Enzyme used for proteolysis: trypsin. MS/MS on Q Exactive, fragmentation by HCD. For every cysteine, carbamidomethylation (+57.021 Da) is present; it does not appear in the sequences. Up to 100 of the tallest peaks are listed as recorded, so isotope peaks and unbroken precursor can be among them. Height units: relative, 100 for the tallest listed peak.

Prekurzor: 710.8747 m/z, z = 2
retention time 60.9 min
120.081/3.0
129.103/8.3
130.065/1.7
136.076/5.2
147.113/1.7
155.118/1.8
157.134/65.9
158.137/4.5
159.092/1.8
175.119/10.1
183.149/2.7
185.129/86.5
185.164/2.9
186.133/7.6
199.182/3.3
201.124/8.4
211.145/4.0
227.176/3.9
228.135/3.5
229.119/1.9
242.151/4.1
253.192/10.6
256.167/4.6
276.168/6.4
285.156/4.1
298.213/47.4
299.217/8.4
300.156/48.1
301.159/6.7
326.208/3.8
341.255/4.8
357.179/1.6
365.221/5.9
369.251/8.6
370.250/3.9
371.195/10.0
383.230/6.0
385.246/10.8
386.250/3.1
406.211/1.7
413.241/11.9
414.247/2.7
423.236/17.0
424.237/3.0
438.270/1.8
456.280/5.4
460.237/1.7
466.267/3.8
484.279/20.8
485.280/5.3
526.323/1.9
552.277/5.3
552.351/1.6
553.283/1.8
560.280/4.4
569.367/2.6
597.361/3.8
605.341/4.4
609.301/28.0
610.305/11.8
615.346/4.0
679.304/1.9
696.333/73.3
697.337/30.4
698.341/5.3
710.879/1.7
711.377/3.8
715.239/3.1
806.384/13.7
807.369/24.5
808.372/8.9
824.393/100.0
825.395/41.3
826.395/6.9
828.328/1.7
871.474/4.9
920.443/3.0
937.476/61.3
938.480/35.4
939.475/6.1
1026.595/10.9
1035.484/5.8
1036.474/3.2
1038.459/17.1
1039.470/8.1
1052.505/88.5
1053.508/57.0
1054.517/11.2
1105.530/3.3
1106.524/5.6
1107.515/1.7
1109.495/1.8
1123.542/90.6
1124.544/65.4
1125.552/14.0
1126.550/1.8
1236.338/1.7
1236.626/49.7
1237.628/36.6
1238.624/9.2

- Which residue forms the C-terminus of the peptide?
  R (arginine).

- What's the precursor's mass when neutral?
  1419.735 Da, obtained as 2 × (m/z − 1.00728).

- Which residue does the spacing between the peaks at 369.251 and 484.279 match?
  The gap equals 115.028 and corresponds to aspartate (D), which has a residue mass of 115.027.

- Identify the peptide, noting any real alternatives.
  AILADIQSGEFTR (firm, 99%)

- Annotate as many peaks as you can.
  120.081: F immonium
157.134: a2
158.137: a2 iso1
175.119: y1
185.129: b2
186.133: b2 iso1
199.182: int(IL-28)
201.124: int(DI-28)
227.176: int(IL)
229.119: int(DI)
242.151: int(IQ)
276.168: y2
298.213: b3
299.217: b3 iso1
300.156: int(LAD)
301.159: int(LAD) iso1
341.255: a4
357.179: int(DIQ)
369.251: b4
406.211: y3-17
413.241: int(ILAD)
414.247: int(ILAD) iso1
423.236: y3
424.237: y3 iso1
456.280: a5
460.237: y8-18^2+
466.267: b5-18
484.279: b5
485.280: b5 iso1
552.277: y4
553.283: y4 iso1
569.367: a6
597.361: b6
609.301: y5
610.305: y5 iso1
679.304: y6-17
696.333: y6
697.337: y6 iso1
698.341: y6 iso2
710.879: p^2+
806.384: y7-18
807.369: y7-17
808.372: y7-17 iso1
824.393: y7
825.395: y7 iso1
826.395: y7 iso2
920.443: y8-17
937.476: y8
938.480: y8 iso1
939.475: y8 iso2
1035.484: y9-17
1052.505: y9
1053.508: y9 iso1
1054.517: y9 iso2
1105.530: y10-18
1106.524: y10-17
1123.542: y10
1124.544: y10 iso1
1125.552: y10 iso2
1126.550: y10 iso3
1236.626: y11
1237.628: y11 iso1
1238.624: y11 iso2